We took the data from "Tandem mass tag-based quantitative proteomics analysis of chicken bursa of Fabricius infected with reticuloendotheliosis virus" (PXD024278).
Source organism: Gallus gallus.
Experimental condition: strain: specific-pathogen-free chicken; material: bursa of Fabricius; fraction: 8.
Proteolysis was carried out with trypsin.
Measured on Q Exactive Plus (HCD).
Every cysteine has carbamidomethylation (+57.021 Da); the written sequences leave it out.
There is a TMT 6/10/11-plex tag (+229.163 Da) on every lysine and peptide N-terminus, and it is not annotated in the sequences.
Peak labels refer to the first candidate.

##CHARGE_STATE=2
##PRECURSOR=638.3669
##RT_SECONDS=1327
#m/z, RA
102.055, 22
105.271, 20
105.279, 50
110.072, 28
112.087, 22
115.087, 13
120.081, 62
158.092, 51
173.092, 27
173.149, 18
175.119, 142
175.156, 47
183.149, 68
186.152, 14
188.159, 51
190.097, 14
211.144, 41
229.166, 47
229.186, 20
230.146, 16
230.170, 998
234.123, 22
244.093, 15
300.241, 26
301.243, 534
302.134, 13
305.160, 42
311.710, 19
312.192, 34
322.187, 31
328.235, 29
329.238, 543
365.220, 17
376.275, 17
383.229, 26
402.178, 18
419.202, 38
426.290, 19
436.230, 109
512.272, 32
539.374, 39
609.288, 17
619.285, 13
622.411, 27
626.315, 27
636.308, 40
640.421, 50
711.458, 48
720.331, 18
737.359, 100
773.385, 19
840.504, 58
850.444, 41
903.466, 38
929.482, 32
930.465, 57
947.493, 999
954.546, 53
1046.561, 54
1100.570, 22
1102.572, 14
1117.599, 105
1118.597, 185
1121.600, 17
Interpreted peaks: imm. E = 102.055, imm. R-NH3 = 112.087, imm. F = 120.081, y1-NH3 = 158.092, TA internal = 173.092, y1 = 175.119, PI-CO internal = 183.149, PI internal = 211.144, intact tag = 230.170, EN internal = 244.093, a1 = 301.243, TAE internal = 302.134, y2-NH3 = 305.160, PIT internal = 312.192, y2 = 322.187, b1 = 329.238, PITA internal = 383.229, y3-NH3 = 419.202, b2 = 426.290, y3 = 436.230, PITAE internal = 512.272, b3 = 539.374, y5-NH3 = 619.285, b4-H2O = 622.411, PITAEN internal = 626.315, y5 = 636.308, b4 = 640.421, b5 = 711.458, y6-NH3 = 720.331, y6 = 737.359, b6 = 840.504, y7 = 850.444, y8-H2O = 929.482, y8-NH3 = 930.465, y8 = 947.493, b7 = 954.546
Candidates, best first:
1. VPITAENFR, high
PTMs: only the fixed ones | Formula: C55[13C]4H95N14[15N]O16 | Precursor error: +0.5 ppm | Protein: Peptidyl-prolyl cis-trans isomerase (D0EKR3) | Residues: 29-37 | Species: Gallus gallus | Neutral mass: 1274.719 Da | Residues the ladder does not order: none